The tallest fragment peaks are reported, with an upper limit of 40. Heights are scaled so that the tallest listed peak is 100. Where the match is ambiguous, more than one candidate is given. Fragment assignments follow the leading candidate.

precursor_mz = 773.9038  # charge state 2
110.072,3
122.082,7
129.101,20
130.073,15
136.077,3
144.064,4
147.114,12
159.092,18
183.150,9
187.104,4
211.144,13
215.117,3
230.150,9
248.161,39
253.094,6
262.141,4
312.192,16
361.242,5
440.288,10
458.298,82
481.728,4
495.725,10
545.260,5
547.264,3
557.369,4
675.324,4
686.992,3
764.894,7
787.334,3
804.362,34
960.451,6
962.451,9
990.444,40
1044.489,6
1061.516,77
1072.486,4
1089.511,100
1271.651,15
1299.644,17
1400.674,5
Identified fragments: y(1) (147.114), y(2) (248.161), y(3) (361.242), y(4) (458.298), y(5) (557.369), b(5) (547.264), b(6) (675.324), b(7) (804.362), b(8) (990.444), b(8)++ (495.725), b(9) (1089.511), b(9)++ (545.260), b(11) (1299.644), b(12) (1400.674), y(1)-H2O (129.101), y(2)-H2O (230.150), y(4)-H2O (440.288), b(7)-NH3 (787.334), b(9)-NH3 (1072.486), a(8) (962.451), a(9) (1061.516), a(11) (1271.651), precursor-H2O++ (764.894), internal PL-CO (183.150), internal PL (211.144), internal PLT (312.192), imm W (159.092)
Sequence: RFGGEQEWVPLTK 0.99
Calculated monoisotopic mass: 1545.7940 Da
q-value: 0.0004
Observed mass: 1545.793 Da

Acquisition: In terms of species, the sample is from Paramecium tetraurelia. The proteins had been digested by trypsin. Data acquired on Q Exactive.